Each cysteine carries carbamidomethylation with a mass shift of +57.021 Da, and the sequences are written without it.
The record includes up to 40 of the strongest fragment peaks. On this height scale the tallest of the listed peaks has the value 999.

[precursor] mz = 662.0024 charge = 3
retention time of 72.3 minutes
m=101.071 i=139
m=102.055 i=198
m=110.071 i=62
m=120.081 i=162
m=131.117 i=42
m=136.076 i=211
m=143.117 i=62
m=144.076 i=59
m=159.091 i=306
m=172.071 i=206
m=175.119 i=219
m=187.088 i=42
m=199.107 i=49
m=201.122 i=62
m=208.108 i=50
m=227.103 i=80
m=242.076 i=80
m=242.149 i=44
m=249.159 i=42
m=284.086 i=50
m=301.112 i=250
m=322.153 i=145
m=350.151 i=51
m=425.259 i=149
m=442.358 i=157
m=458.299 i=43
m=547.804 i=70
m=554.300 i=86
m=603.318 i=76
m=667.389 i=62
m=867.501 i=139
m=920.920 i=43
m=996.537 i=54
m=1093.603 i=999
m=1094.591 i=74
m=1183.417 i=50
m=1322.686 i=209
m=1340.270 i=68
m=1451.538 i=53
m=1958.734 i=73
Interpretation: NGEWYLQPESLLEHIR - 99%
Modified residues: none
Molecular formula: C90H134N24O27
Explained intensity: 72%
From protein: D-alanine--D-alanine ligase (ddl, A0AA87NQE6)
Order not fixed by the main ion series: N1-G2, W4-Q7, S10-L11, H14-I15
Annotated peaks: {"1093.60": "y9", "159.09": "imm(W)", "301.11": "b3", "175.12": "y1", "136.08": "imm(Y)", "172.07": "b2", "102.06": "imm(E)", "425.26": "y3", "322.15": "WY-CO internal", "867.50": "y7", "101.07": "imm(Q)", "554.30": "y4", "227.10": "PE internal", "110.07": "imm(H)", "201.12": "SL internal", "667.39": "y5", "144.08": "a2", "996.54": "y8", "350.15": "WY internal", "284.09": "b3-NH3", "199.11": "PE-CO internal", "242.15": "LQ internal"}

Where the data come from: Experimental condition: material: cell pellet. Proteins were cut into peptides with trypsin. The instrument used was Q Exactive.